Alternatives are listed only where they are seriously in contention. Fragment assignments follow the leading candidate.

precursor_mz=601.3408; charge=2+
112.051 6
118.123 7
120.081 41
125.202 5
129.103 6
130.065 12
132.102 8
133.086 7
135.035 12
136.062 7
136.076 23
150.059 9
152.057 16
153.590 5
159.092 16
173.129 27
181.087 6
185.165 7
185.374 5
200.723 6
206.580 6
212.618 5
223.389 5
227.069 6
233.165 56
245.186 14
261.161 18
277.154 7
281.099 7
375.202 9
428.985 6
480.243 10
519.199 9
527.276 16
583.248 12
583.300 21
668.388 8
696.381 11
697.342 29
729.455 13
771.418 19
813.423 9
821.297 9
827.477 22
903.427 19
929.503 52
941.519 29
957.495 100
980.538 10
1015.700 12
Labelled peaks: 132.10 is y1 +L, 245.19 is y2 +L, 827.48 is y7, 941.52 is y8 +N, 261.16 is b2 +FI, 375.20 is b3 +N, 771.42 is b7, 957.50 is b8 +W, 527.28 is b9-NH3²⁺, 233.17 is a2, 929.50 is a8, 583.30 is PKGNW internal, 696.38 is PKGNWL internal, 120.08 is F immonium, 159.09 is W immonium
Candidate peptides:
1. FINPKGNWLL [almost certain]
Mods: none
Matched intensity: 55%
Bond coverage: 5 of 9
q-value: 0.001
Protein match: Integrin alpha-2 (ITGA2, P17301)
Position in protein: 55-64
Precursor neutral mass: 1200.667 Da
Stretches of unproven order: F1-I2, P4-N7

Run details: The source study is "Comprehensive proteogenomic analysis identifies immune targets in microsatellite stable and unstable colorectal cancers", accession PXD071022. Material from Homo sapiens was analysed. Sample details: material: primary tumor tissue (rectum); clinical group: rectum adenocarcinoma; extract: HLA class I peptides (W6/32 immunoprecipitation). Sample preparation did not include digestion with a protease. The instrument used was Orbitrap Ascend.